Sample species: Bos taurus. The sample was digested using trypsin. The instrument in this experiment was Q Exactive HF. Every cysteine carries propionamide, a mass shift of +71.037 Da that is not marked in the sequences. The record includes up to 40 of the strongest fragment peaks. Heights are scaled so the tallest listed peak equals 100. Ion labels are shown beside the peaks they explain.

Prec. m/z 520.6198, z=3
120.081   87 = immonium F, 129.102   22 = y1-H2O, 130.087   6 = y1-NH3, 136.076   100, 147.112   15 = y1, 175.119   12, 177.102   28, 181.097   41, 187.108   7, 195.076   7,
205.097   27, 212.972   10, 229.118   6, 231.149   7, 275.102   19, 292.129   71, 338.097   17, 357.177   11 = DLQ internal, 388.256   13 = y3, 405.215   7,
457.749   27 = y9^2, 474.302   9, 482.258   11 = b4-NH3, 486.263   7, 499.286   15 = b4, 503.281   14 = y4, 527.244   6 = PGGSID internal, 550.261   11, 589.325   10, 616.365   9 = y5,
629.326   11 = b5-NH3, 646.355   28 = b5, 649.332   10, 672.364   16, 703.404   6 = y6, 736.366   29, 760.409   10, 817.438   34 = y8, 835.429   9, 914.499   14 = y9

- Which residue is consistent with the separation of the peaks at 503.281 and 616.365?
  Subtraction gives 113.084, which matches the residue mass of leucine or isoleucine (L/I) (113.084).

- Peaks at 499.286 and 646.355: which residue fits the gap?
  A residue mass of 147.068, that of phenylalanine (F), matches the observed gap of 147.069.

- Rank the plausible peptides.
  #1 KLEQFPGGSIDLQK 99%

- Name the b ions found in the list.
  b4 and b5.

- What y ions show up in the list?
  y1, y3, y4, y5, y6, y8 and y9.

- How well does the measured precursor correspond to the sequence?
  theoretical_mz=520.6191; error=+1.3 ppm.